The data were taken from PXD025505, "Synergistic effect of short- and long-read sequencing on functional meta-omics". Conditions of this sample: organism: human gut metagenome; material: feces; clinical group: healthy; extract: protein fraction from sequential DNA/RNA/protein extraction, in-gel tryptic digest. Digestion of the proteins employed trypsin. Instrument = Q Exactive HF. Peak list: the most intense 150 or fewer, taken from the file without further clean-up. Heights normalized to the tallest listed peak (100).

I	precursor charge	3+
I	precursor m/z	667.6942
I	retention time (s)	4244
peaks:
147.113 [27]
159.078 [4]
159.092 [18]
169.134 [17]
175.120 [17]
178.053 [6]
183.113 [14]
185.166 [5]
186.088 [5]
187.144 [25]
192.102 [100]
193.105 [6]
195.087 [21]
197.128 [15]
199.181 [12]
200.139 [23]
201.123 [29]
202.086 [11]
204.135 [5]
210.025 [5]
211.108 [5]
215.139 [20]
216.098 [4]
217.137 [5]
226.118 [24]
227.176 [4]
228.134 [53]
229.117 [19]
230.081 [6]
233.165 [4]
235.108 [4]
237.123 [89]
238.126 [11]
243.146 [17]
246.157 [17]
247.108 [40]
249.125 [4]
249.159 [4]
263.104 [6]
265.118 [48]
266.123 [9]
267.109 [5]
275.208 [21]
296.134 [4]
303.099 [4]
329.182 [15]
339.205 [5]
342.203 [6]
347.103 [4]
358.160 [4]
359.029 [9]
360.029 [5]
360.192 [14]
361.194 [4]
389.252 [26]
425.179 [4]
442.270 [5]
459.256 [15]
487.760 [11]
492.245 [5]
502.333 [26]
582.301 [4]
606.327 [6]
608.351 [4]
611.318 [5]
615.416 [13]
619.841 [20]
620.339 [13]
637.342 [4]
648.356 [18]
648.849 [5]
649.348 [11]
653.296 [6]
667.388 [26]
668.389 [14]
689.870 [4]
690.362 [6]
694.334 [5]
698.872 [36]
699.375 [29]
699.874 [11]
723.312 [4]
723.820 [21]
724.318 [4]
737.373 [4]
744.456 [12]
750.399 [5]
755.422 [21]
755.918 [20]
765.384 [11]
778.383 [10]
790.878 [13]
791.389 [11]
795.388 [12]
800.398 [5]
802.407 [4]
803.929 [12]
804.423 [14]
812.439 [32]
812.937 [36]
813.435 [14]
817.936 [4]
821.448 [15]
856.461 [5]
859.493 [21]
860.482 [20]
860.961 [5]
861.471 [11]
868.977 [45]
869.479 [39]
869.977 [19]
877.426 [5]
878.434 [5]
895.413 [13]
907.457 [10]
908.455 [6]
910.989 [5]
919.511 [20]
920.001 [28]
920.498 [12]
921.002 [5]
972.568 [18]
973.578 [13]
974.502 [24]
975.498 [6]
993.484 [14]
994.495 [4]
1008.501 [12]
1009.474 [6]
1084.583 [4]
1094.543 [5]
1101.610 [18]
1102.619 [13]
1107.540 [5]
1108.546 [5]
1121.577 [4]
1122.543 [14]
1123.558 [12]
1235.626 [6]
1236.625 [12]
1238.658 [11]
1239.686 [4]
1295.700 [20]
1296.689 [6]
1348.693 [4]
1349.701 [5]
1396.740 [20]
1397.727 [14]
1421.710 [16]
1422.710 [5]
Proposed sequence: YTLNITGHELDEILNKK (0.99)
Chemical formula: C89H145N23O29; Mass error: +1.5 ppm; Share of listed intensity explained: 58%; Cleavages seen: 16 of 16; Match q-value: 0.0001; Neutral mass: 2000.061 Da; Order taken from the database: none
Peak assignments:
mz,ion
237.12,a2
228.13,int. LN
265.12,b2
868.98,y15++
247.11,b2-H2O
869.48,y15++ iso1
812.94,y14++ iso1
698.87,y12++
812.44,y14++
201.12,int. LD-CO
699.38,y12++ iso1
147.11,y1
502.33,y4
389.25,y3
187.14,int. TL-CO
200.14,int. LN-CO
195.09,int. GH
755.42,y13++
859.49,y7
275.21,y2
919.51,y16++
860.48,y15-NH3++
619.84,y10++
215.14,int. TL
1295.70,y11
755.92,y13++ iso1
1396.74,y12
229.12,int. LD
869.98,y15++ iso2
972.57,y8
648.36,y11++
1101.61,y9
243.15,int. NK
329.18,int. TLN
197.13,int. TL-H2O
360.19,b3-H2O
813.44,y14++ iso2
615.42,y5
973.58,y8 iso1
620.34,y10++ iso1
1102.62,y9 iso1
199.18,int. IL-CO
744.46,y6
803.93,y14-NH3++
1238.66,y10
238.13,a2 iso1
699.87,y12++ iso2
266.12,b2 iso1
690.36,y12-NH3++
267.11,int. HE
492.25,b4
442.27,int. TLNI
910.99,y16-NH3++
611.32,y10-NH3++
296.13,int. TGH
227.18,int. IL
159.08,int. TG
425.18,int. TGHE
1084.58,y9-NH3
358.16,int. ELD
689.87,y12-H2O++
361.19,b3-H2O iso1